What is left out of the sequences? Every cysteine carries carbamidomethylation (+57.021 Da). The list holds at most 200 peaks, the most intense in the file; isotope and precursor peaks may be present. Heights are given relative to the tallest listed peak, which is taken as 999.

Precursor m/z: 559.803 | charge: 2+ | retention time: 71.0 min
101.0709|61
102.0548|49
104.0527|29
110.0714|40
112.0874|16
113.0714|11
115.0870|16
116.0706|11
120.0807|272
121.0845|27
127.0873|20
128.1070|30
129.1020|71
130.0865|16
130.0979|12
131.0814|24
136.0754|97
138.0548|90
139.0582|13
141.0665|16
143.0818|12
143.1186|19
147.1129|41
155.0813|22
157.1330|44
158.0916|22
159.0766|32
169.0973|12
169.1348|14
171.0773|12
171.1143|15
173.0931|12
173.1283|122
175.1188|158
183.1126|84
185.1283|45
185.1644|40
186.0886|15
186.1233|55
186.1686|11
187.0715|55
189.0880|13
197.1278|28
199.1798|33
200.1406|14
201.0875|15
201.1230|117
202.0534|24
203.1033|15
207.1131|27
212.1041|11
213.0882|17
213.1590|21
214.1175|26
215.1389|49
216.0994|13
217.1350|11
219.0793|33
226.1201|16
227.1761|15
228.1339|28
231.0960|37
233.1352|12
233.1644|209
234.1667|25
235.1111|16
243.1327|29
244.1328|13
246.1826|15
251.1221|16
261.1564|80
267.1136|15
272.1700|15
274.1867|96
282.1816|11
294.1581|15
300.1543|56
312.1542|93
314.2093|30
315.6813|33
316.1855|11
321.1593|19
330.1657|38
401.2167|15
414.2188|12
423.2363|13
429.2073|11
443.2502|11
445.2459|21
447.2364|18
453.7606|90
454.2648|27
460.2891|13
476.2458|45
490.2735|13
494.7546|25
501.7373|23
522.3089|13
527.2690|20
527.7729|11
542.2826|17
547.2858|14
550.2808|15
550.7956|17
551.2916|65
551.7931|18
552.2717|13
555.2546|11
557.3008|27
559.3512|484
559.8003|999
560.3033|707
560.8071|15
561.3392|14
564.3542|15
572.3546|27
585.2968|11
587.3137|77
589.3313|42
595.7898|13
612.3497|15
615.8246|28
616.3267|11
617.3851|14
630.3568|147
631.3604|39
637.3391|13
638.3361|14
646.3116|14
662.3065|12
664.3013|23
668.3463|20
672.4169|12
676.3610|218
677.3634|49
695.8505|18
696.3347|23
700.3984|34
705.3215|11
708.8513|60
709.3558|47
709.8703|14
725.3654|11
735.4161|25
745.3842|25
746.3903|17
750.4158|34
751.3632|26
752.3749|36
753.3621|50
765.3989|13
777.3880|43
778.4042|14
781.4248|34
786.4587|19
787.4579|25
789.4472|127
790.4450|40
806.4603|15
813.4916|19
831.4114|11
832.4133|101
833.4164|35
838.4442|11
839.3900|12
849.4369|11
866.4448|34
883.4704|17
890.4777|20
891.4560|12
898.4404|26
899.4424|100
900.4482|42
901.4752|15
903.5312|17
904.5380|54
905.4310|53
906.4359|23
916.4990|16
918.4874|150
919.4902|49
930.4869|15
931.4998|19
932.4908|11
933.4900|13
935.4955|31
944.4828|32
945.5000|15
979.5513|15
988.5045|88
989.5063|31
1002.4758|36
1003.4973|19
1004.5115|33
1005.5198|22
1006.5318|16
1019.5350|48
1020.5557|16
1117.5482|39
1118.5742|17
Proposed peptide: VTEISLSDVR
Confidence: secure
Could also be: n/a
Modifications: none
Molecular formula: C47H83N13O18
Matched intensity: 20%
Backbone bonds with an ion: 8 of 9
Assigned peaks:
676.3610 → y6
175.1188 → y1
918.4874 → y8
789.4472 → y7
173.1283 → a2
201.1230 → b2
274.1867 → y2
312.1542 → b3-H2O
183.1126 → b2-H2O
551.2916 → prec-NH3++
919.4902 → y8 iso1
102.0548 → immonium E
677.3634 → y6 iso1
1019.5350 → y9
476.2458 → y4
589.3313 → y5
790.4450 → y7 iso1
330.1657 → b3
944.4828 → b9
314.2093 → int ISL
158.0916 → y1-NH3
551.7931 → prec-NH3++ iso1
550.7956 → prec-H2O++
112.0874 → immonium R-NH3
916.4990 → a9
443.2502 → b4
Probable co-eluting peptide: FIGELEGVSDPETKR, 3+, precursor 559.62. Ions: b5 560.3033, y5 630.3568, y6 745.3842, y7 832.4133, y9 988.5045, y10 1117.5482

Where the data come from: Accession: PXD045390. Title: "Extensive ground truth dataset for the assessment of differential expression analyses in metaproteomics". Protein digestion was performed with trypsin. Recorded with HCD fragmentation (instrument: Orbitrap Exploris 480).